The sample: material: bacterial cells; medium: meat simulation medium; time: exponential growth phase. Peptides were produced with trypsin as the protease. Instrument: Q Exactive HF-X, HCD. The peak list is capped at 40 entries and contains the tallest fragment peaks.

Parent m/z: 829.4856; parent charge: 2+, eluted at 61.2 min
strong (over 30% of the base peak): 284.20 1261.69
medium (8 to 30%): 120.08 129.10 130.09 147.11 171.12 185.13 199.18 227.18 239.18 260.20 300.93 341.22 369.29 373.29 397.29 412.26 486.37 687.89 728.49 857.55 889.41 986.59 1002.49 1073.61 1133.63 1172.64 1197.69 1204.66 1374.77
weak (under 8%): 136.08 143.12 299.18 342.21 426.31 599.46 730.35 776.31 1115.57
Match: IGIIGAM[Oxidation]EEEILLLK
Probability correct: 99%
Modified residues: oxidation on M7
Precursor mass error: +11.7 ppm
Taxon: Carnobacterium maltaromaticum
Fragment assignments: 129.10: y1-18 | 130.09: y1-17 | 143.12: a2 | 147.11: y1 | 171.12: b2 | 199.18: int(II-28) | 227.18: int(II) | 260.20: y2 | 284.20: b3 | 341.22: int(GIIG) | 369.29: a4 | 373.29: y3 | 397.29: b4 | 486.37: y4 | 599.46: y5 | 687.89: y12(2+) | 857.55: y7 | 986.59: y8 | 1133.63: y9 | 1197.69: y11-64 | 1204.66: y10 | 1261.69: y11 | 1374.77: y12